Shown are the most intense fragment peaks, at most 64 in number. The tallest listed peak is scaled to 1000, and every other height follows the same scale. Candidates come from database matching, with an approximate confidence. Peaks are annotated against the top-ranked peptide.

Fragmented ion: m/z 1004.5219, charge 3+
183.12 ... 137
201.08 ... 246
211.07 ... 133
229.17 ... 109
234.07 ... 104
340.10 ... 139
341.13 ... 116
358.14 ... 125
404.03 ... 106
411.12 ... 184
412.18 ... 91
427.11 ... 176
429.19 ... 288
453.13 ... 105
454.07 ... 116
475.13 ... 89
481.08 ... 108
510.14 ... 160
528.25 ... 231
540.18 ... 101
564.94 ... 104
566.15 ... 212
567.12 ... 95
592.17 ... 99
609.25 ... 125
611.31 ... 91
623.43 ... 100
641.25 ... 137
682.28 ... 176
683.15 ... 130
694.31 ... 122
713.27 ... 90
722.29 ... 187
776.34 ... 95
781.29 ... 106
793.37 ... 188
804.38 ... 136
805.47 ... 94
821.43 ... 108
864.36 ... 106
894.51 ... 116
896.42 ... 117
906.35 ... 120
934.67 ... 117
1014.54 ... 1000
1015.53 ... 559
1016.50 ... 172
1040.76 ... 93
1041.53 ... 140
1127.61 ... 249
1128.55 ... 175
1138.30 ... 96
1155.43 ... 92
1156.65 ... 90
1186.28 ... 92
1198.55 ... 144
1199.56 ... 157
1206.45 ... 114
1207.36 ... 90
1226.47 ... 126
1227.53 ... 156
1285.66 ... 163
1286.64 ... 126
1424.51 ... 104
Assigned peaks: a2 (201.08), b2-H2O (211.07), y2 (234.07), b3-H2O (340.10), b3 (358.14), b4-H2O (411.12), b4 (429.19), y5 (475.13), b5-H2O (510.14), b5 (528.25), b6 (641.25), y14++ (694.31), y8 (804.38), b16++ (864.36), y10 (1014.54), y10 M+1 (1015.53), y11 (1127.61), y11 M+1 (1128.55), y23++ (1186.28), y12 (1198.55), b11 (1206.45), b11 M+1 (1207.36), y13 (1285.66), y13 M+1 (1286.64)
Candidate: EVEAVIPDHCIFASNTSALPISEIAAVSK - 99%
Calculated mass: 3010.5321 Da; Error: +3.9 ppm; Share of listed intensity explained: 50%; Cleavages seen: 13 of 28; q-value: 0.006; Taxon: Homo sapiens

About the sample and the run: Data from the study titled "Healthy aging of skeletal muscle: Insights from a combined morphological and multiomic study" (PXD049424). Sample species: Homo sapiens. Sample conditions: material: skeletal muscle biopsy; clinical group: healthy (no neuromuscular disorder); extract: whole tissue protein lysate, tryptic digest. enzyme=trypsin. The fragmentation method was HCD, and the measurements were made on Orbitrap Fusion Lumos. Low-resolution MS/MS; allow 0.5 m/z on fragment masses.